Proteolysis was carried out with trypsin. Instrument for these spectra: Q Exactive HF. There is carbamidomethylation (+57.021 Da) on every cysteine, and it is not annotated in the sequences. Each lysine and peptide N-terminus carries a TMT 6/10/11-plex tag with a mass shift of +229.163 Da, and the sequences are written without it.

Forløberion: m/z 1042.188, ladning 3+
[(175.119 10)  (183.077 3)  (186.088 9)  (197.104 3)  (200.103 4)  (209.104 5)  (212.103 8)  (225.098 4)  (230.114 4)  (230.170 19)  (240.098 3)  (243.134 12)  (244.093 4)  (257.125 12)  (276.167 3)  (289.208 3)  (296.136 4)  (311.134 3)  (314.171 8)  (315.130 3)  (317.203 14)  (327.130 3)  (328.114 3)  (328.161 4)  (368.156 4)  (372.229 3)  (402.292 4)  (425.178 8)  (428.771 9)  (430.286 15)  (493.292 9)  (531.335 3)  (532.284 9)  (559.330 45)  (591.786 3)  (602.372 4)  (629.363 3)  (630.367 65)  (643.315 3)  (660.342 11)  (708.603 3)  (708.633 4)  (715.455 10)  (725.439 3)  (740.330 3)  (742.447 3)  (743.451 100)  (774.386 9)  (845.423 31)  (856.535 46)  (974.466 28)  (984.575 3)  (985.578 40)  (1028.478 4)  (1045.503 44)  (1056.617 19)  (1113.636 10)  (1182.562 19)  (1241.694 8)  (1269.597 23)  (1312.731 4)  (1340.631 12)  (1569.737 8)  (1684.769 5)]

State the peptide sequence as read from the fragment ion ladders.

With a charge of 3+, the precursor at m/z 1042.188 amounts to 3123.542 Da as a neutral molecule.

Beginning at water plus a proton (19.018), read the y ions from the C-terminus:
y1 175.119: +156.101 = R
y2 276.167: +101.048 = T
y4 532.284: +256.117 = a mass that would fit Q + Q
y5 660.342: +128.058 = Q
y6 774.386: +114.044 = N
y7 845.423: +71.037 = A
y8 974.466: +129.043 = E
y9 1045.503: +71.037 = A
y10 1182.562: +137.059 = H
y11 1269.597: +87.035 = S
y12 1340.631: +71.034 = A
y14 1569.737: +229.106 = a gap that could be Q + T
y15 1684.769: +115.032 = D
Step from the last y ion to MH+: 1439.78 = unidentified residues

b series, N-terminal end first, starting from the mass of a proton (1.007):
b1 317.203: +316.196 = S with the terminal +229.16
b2 430.286: +113.083 = L/I
b3 559.330: +129.044 = E
b4 630.367: +71.037 = A
b5 743.451: +113.084 = L/I
b6 856.535: +113.084 = L/I
b7 985.578: +129.043 = E
b8 1056.617: +71.039 = A
b9 1113.636: +57.019 = G
b10 1241.694: +128.058 = Q
b11 1312.731: +71.037 = A

b 1312.731 plus y 1684.769 differs from the neutral mass plus two protons by 128.06 = Q

Putting the steps together: SLEALLEAGQAQD<229.106>ASHAEANQ<256.117>TR. This is not a full sequence. Each L may be isoleucine.

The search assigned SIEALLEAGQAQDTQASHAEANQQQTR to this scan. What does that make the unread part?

TQ weighs 229.106, for the gap of 229.106.
QQ weighs 256.117, for the gap of 256.117.
Calculated mass 3123.538 Da; observed 3123.542 Da.

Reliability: very high
Peak labels: y1 = 175.119 | y2 = 276.167 | y4 = 532.284 | y5 = 660.342 | y6 = 774.386 | y7 = 845.423 | y8 = 974.466 | y9 = 1045.503 | y10 = 1182.562 | y10++ = 591.786 | y11 = 1269.597 | y12 = 1340.631 | y14 = 1569.737 | y15 = 1684.769 | b1 = 317.203 | b2 = 430.286 | b3 = 559.330 | b4 = 630.367 | b5 = 743.451 | b6 = 856.535 | b7 = 985.578 | b8 = 1056.617 | b9 = 1113.636 | b10 = 1241.694 | b11 = 1312.731 | y5-NH3 = 643.315 | y9-NH3 = 1028.478 | b5-H2O = 725.439 | a1 = 289.208 | a2 = 402.292 | a3 = 531.335 | a4 = 602.372 | a5 = 715.455 | GQ internal = 186.088 | SH-CO internal = 197.104 | QA internal = 200.103 | HA internal = 209.104 | TQ-H2O internal = 212.103 | SH internal = 225.098 | TQ internal = 230.114 | IE internal = 243.134 | QD internal = 244.093 | QQ internal = 257.125 | ASH internal = 296.136 | IEA internal = 314.171 | AQD internal = 315.130 | QAQ internal = 328.161 | SHAE internal = 425.178 | intact tag = 230.170